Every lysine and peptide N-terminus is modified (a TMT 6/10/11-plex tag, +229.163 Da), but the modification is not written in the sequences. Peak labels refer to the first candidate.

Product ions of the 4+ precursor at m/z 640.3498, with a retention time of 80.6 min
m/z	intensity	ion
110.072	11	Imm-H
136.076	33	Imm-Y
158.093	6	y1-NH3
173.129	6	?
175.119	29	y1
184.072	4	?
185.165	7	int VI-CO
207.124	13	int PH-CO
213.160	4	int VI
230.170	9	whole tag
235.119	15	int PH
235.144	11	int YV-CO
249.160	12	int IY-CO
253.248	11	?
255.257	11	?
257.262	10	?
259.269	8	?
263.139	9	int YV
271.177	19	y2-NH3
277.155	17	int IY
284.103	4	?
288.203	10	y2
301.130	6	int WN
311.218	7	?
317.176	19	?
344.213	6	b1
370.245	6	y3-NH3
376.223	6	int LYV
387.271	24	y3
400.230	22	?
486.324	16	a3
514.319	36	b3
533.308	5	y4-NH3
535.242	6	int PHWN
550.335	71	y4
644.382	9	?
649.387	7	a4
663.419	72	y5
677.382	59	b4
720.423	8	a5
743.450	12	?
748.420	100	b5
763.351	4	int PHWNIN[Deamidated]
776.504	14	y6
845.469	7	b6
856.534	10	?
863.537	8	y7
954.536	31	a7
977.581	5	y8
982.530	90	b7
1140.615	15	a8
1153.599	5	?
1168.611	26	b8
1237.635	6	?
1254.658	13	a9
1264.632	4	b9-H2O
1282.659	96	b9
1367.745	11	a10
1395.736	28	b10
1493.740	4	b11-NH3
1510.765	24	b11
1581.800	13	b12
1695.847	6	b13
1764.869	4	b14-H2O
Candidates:
1. NGIYAPHWNIN[Deamidated]ANSLLYVIR	90%
Modified residues: deamidation on N11
Molecular formula: C116[13C]4H181N30[15N]O31
Error: +2.2 ppm
Explained intensity: 88%
Precursor neutral mass: 2557.370 Da
Residues whose order the peaks leave open: G2-I3

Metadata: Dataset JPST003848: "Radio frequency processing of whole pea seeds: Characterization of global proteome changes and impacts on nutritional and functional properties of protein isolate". The analysed material came from Lathyrus oleraceus subsp. oleraceus. Recorded for this sample: material: seed protein isolate. Digest: trypsin. Data were collected on Q Exactive.